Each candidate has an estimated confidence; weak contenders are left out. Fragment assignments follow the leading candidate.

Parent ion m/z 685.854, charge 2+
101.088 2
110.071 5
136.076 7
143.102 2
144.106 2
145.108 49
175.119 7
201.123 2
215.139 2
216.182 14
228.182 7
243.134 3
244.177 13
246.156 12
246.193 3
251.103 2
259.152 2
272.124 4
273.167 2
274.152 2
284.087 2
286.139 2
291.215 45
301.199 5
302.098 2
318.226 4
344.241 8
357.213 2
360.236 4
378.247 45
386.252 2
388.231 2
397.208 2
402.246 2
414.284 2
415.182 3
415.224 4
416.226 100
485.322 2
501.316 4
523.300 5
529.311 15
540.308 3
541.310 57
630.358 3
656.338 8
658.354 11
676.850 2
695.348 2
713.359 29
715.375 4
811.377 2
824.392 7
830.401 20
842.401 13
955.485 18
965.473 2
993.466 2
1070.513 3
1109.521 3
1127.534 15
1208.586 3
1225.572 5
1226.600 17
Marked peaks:
  291.215 y1
  378.247 y2
  541.310 y3
  656.338 y4
  713.359 y5
  842.401 y6
  955.485 y7
  1070.513 y8
  1127.534 y9
  244.177 b1
  301.199 b2
  416.226 b3
  529.311 b4
  658.354 b5
  715.375 b6
  830.401 b7
  993.466 b8
  360.236 y2-H2O
  523.300 y3-H2O
  695.348 y5-H2O
  824.392 y6-H2O
  1109.521 y9-H2O
  216.182 a1
  388.231 a3
  501.316 a4
  630.358 a5
  965.473 a8
  676.850 prec-H2O^2+
  215.139 internal-LE-CO
  243.134 internal-LE
  251.103 internal-YS
  284.087 internal-EGD-H2O
  286.139 internal-GDL
  302.098 internal-EGD
  415.182 internal-GDLE
  136.076 imm. Y
  145.108 cleaved tag
Proposed sequence: [iTRAQ4plex]-VGDLEGDYSK[iTRAQ4plex] (prob. 99%)
Chemical formula: C54[13C]6H95N13[15N]2O21
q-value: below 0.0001
Protein: A-kinase anchor protein 4 (Akap4, Q60662)
Residues: 140-149
Taxon: Mus musculus
Order not fixed by the main ion series: none

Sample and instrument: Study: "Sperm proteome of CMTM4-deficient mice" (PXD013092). Sample organism: Mus musculus. The sample: material: sperm; itraq mix: Cmtm4 knockout and wild type. The enzyme used for digestion was trypsin. Measured on Q Exactive.